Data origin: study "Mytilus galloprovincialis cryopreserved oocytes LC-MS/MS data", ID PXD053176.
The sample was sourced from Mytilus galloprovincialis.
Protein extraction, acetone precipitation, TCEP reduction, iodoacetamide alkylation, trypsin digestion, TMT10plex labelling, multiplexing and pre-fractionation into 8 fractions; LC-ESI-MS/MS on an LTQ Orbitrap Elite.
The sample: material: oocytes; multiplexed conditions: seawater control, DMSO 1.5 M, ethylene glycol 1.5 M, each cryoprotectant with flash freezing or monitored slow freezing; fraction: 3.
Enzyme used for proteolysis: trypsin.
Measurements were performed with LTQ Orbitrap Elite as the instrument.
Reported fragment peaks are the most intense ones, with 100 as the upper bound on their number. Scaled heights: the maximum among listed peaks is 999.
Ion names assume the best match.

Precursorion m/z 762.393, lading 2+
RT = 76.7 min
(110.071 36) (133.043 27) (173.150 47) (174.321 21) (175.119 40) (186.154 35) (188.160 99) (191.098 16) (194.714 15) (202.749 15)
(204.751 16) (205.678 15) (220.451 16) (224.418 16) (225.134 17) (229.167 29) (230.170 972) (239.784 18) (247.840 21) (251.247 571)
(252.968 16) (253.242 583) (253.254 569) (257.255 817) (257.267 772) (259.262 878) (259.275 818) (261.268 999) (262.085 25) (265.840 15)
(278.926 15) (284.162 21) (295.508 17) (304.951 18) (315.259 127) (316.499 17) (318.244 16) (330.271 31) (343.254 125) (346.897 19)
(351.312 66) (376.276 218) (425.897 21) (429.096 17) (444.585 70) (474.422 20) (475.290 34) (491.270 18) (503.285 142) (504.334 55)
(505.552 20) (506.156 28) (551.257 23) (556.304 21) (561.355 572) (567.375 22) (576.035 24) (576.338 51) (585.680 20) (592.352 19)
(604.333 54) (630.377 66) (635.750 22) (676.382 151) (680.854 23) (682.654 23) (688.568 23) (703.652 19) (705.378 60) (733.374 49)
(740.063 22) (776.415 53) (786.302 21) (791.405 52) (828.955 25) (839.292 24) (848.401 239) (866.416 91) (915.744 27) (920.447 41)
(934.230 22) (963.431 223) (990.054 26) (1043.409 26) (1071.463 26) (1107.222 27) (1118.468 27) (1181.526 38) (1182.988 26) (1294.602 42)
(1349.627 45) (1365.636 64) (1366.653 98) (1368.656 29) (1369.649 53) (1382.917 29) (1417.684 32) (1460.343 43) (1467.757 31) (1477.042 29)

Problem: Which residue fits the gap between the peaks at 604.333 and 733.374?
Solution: Between the peaks lies a gap of 129.041, matching glutamate (E), for which the residue mass is 129.043.

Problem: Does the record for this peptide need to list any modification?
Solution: Yes, it has a TMT 6/10/11-plex tag on the N-terminus, carbamidomethylation on C2, deamidation on N6 and a TMT 6/10/11-plex tag on K9.

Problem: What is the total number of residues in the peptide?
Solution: 9 residues in total.

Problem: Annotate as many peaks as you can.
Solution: {"376.276": "y1", "504.334": "y2", "561.355": "y3", "676.382": "y4", "791.405": "y5", "920.447": "y6", "1181.526": "y8", "343.254": "b1", "503.285": "b2", "604.333": "b3", "733.374": "b4", "848.401": "b5", "963.431": "b6", "315.259": "a1", "475.290": "a2", "576.338": "a3", "705.378": "a4", "133.043": "imm(C(cam))", "230.170": "cleaved tag"}

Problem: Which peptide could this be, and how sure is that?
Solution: (+229.16)-LC(+57.02)TEDN(+0.98)GQK(+229.16)
P(correct): 0.99

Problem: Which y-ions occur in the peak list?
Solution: y1, y2, y3, y4, y5, y6 and y8.

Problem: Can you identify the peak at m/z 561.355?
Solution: m/z 561.355 is y3: the last 3 residues (GQK), charge 1+.